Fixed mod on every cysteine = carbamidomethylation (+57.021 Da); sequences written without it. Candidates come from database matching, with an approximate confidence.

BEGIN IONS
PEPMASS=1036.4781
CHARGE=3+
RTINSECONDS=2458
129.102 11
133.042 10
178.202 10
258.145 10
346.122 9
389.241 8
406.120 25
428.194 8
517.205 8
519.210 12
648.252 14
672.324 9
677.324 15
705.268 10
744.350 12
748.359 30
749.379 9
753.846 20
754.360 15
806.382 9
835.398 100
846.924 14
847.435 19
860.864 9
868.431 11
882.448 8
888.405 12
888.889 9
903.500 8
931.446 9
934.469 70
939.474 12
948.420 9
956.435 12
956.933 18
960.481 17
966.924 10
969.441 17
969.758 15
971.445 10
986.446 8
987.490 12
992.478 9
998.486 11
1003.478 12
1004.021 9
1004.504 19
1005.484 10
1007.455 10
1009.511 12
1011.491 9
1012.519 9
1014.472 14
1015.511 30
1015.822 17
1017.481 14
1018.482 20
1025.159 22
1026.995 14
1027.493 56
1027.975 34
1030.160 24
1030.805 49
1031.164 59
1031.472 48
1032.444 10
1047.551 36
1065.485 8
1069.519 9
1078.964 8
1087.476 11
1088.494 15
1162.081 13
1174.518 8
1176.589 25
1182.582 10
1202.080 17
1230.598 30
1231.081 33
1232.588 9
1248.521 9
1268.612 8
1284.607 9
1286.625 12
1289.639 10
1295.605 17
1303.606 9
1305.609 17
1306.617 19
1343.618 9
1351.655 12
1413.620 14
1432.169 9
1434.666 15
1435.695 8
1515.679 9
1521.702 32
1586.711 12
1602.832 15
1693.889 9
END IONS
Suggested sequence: MNCLEGPGKTCGPLASEEELVSACQLEK
Conf.: confident
Alternative assignments: n/a
Modifications: only the fixed ones | Elemental formula: C127H211N35O47S4 | Monoisotopic mass: 3106.4079 Da | Precursor error: +1.5 ppm | Bond coverage: 16 of 27 | Residues the ladder does not order: M1-C3, P7-T10, G12-L14, C24-Q25, L26-K28
Annotated peaks:
ion	m/z
y1-H2O+	129.102
imm. C(cam)	133.042
y2-H2O+	258.145
int(SEE)	346.122
y3+	389.241
b3+	406.120
int(CGPL)	428.194
int(NCLE)	517.205
b4+	519.210
b5+	648.252
y5+	677.324
b6+	705.268
y6+	748.359
y7+	835.398
y8+	934.469
b9-H2O+	969.441
parent-NH3+++	1030.805
y9+	1047.551
b20-NH3++	1078.964
b20++	1087.476
b10+	1088.494
y10+	1176.589
y22++	1202.080
y23++	1230.598
b11+	1248.521
y25++	1351.655
y12+	1434.666
b14+	1515.679
y13+	1521.702
b15+	1586.711

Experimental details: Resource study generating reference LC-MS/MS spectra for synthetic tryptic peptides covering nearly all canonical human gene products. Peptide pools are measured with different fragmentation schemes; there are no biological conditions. Recorded for this sample: run type: standard. Precursor fragmentation: HCD. Origin: chemical peptide synthesis.